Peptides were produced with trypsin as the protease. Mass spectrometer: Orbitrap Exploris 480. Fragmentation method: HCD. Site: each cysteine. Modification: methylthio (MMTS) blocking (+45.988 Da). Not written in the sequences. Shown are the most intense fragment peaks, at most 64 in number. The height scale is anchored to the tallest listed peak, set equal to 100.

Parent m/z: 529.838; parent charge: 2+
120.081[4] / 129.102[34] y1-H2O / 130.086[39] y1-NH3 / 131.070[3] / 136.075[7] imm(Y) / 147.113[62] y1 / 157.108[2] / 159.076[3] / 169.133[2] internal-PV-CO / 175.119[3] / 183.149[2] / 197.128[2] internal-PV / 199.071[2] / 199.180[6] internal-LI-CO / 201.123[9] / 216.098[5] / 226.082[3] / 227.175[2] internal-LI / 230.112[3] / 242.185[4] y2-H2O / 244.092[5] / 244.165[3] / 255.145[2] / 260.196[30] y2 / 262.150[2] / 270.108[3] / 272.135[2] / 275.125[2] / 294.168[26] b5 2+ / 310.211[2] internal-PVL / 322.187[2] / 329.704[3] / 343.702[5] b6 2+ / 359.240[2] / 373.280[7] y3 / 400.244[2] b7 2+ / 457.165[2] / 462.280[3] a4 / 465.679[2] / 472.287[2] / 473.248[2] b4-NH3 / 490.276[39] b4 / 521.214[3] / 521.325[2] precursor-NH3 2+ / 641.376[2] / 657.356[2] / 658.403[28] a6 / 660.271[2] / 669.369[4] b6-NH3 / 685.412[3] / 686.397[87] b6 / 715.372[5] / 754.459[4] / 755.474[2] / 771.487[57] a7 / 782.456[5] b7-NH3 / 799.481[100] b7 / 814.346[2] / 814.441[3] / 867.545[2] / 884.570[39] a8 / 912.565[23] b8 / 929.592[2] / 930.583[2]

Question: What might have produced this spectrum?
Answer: RIGYPVLIK
How sure: 99%